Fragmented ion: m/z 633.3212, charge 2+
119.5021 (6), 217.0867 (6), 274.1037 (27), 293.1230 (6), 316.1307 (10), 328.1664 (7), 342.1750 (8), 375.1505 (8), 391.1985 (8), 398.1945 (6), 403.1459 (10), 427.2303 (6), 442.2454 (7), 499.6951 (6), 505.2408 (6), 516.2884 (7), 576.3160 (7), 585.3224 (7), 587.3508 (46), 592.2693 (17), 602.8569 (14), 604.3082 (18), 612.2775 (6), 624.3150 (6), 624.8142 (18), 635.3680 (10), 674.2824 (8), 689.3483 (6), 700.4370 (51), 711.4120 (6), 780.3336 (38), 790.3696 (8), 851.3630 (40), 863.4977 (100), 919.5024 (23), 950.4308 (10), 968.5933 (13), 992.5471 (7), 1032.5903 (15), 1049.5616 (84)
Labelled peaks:
587.3508 y5
700.4370 y6 +L
863.4977 y7 +Y
992.5471 y8 +E
1049.5616 y9 +G
274.1037 b3 +SEG
403.1459 b4 +E
375.1505 a4
624.3150 p-H2O++
624.8142 p-NH3++
342.1750 internal LNN
391.1985 internal YLN
505.2408 internal YLNN
Hits:
- SEGEYLNNVIK, high, 99%
Precursor mass error: -1.6 ppm
Cleavages seen: 5 of 10

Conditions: The sample is from Sus scrofa domesticus. Whole-cell SDS lysates or GFP-Trap affinity purifications were digested with trypsin by FASP and desalted on C18 tips. Peptides were run by nanoElute reversed-phase LC (65 min gradient) on a timsTOF Pro. Recorded for this sample: strain: WSL (wild boar lung cell line); material: cells; genotype: overexpression of ASFV pI73R-GFP. Digestion protease: trypsin. The instrument was timsTOF Pro.